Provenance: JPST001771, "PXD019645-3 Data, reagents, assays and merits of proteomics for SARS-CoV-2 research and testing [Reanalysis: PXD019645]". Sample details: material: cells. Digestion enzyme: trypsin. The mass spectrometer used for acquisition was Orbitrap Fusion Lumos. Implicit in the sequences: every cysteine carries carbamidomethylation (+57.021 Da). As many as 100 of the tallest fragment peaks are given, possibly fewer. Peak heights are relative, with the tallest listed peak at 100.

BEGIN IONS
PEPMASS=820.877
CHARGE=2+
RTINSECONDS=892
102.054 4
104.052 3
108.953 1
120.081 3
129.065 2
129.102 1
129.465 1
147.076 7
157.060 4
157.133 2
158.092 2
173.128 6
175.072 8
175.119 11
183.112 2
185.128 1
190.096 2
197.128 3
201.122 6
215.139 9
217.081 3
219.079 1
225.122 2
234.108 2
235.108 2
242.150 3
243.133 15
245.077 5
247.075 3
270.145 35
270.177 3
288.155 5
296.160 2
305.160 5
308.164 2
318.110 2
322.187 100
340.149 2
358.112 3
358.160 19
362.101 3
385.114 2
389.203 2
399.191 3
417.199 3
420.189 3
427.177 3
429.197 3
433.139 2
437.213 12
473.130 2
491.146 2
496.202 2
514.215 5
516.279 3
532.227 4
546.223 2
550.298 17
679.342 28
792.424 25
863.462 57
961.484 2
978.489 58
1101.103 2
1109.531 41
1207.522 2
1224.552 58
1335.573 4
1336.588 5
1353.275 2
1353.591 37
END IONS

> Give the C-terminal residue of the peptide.
Arginine, symbol R.

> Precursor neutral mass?
1639.739 Da. Working: subtract the proton mass 1.00728 from the m/z, then multiply by 2.

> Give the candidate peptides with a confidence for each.
1. SSLEDMDALELDFR (secure, 99%)

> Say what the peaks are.
immonium E: 102.054
immonium M: 104.052
immonium F: 120.081
a2: 147.076
b2-H2O: 157.060
internal AL-CO: 157.133
y1-NH3: 158.092
internal SL-CO: 173.128
b2: 175.072
y1: 175.119
internal SL-H2O: 183.112
internal AL: 185.128
internal SL: 201.122
internal LE-CO: 215.139
internal ED-CO: 217.081
internal DM-CO: 219.079
internal LE-H2O: 225.122
internal LE: 243.133
internal ED: 245.077
internal DM: 247.075
b3-H2O: 270.145
b3: 288.155
y2-NH3: 305.160
internal MDA: 318.110
y2: 322.187
internal LED-H2O: 340.149
internal LED: 358.160
internal DMD: 362.101
a4: 389.203
b4-H2O: 399.191
b4: 417.199
y3-NH3: 420.189
internal DALE: 429.197
internal DMDA: 433.139
y3: 437.213
internal EDMD: 491.146
b5-H2O: 514.215
b5: 532.227
y4: 550.298
y5: 679.342
y6: 792.424
y7: 863.462
y8: 978.489
y9: 1109.531
y10-NH3: 1207.522
y10: 1224.552
y11-H2O: 1335.573
y11-NH3: 1336.588
y11: 1353.591